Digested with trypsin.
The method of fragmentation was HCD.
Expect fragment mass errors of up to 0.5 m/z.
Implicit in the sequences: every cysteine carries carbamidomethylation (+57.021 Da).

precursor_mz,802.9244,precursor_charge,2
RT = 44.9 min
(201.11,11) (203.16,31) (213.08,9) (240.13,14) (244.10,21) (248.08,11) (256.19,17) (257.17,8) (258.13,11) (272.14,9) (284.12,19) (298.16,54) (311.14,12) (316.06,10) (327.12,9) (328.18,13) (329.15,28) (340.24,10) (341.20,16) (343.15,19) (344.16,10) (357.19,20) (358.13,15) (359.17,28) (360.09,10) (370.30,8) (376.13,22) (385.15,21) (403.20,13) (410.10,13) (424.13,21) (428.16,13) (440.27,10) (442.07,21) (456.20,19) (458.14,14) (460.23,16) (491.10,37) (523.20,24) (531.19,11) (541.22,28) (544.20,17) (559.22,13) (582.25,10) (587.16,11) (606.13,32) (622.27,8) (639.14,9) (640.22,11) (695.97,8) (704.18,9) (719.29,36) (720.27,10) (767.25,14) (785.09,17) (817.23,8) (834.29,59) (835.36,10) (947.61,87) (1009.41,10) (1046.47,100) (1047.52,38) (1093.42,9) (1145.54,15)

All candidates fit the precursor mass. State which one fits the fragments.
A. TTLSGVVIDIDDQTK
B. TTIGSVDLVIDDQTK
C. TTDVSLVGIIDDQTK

A
b and y ions matched in the spectrum: 14 for A, 12 for B and 6 for C.

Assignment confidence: 99%
Assigned peaks: b2 at 203.16 | y2 at 248.08 | b3-H2O at 298.16 | b3 at 316.06 | y3-NH3 at 359.17 | y3-NH3 iso1 at 360.09 | y3 at 376.13 | b4-H2O at 385.15 | b4 at 403.20 | b5-H2O at 442.07 | b5 at 460.23 | y4 at 491.10 | a6 at 531.19 | b6-H2O at 541.22 | b6 at 559.22 | y5 at 606.13 | b7-H2O at 640.22 | y6 at 719.29 | y6 iso1 at 720.27 | y7-NH3 at 817.23 | y7 at 834.29 | y7 iso1 at 835.36 | y8 at 947.61 | y9 at 1046.47 | y9 iso1 at 1047.52 | y10 at 1145.54